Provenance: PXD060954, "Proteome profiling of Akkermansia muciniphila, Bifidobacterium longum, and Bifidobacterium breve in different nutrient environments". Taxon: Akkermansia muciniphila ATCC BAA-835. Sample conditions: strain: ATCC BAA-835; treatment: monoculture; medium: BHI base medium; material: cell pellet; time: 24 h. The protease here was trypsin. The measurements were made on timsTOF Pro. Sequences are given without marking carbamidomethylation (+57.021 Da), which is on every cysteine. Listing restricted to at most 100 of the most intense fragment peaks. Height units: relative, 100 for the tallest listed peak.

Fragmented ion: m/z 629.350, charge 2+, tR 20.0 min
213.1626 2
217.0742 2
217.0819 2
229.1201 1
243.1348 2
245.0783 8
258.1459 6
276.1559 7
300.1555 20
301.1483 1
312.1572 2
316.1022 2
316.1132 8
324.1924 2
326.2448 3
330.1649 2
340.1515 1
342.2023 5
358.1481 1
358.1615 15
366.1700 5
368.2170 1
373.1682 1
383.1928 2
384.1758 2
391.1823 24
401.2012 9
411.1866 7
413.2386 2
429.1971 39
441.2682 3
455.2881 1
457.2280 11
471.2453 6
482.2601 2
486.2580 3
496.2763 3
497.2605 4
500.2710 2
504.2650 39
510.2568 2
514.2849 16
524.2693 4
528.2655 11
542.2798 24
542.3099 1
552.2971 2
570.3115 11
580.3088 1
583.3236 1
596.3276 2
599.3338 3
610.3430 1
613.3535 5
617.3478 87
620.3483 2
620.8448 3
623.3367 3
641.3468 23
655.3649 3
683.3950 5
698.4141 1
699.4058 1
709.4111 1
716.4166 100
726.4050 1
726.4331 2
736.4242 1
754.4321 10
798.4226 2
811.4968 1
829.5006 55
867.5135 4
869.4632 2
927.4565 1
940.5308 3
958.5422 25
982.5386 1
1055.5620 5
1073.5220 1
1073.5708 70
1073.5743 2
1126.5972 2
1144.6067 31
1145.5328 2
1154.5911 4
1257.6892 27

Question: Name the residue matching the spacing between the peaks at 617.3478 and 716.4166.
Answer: For a gap of 99.0688, the match is valine (V), with residue mass 99.0684.

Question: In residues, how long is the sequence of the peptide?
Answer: 11 residues.

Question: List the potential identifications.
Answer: LADELVLLDEK, probability 99%

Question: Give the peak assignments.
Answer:
- int(DE-CO), 217.0819
- int(EL), 243.1348
- int(DE), 245.0783
- y2-H2O, 258.1459
- y2, 276.1559
- b3, 300.1555
- int(ADE), 316.1132
- int(ELV-H2O), 324.1924
- int(LVL), 326.2448
- int(DEL-H2O), 340.1515
- int(ELV), 342.2023
- int(DEL), 358.1615
- y3-H2O, 373.1682
- y3, 391.1823
- a4, 401.2012
- b4-H2O, 411.1866
- b4, 429.1971
- int(VLLD), 441.2682
- int(ELVL), 455.2881
- int(DELV), 457.2280
- int(LLDE), 471.2453
- y4-H2O, 486.2580
- y4, 504.2650
- a5, 514.2849
- b5-H2O, 524.2693
- b5, 542.2798
- y5-H2O, 599.3338
- a6, 613.3535
- y5, 617.3478
- p-H2O²⁺, 620.3483
- b6-H2O, 623.3367
- b6, 641.3468
- y6, 716.4166
- a7, 726.4331
- b7-H2O, 736.4242
- b7, 754.4321
- y7-H2O, 811.4968
- y7, 829.5006
- b8, 867.5135
- y8-H2O, 940.5308
- y8, 958.5422
- b9, 982.5386
- y9-H2O, 1055.5620
- y9, 1073.5708
- y10-H2O, 1126.5972
- y10, 1144.6067
- p, 1257.6892

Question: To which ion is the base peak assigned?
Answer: m/z 716.4166: y6, the last 6 residues (VLLDEK), charge 1+.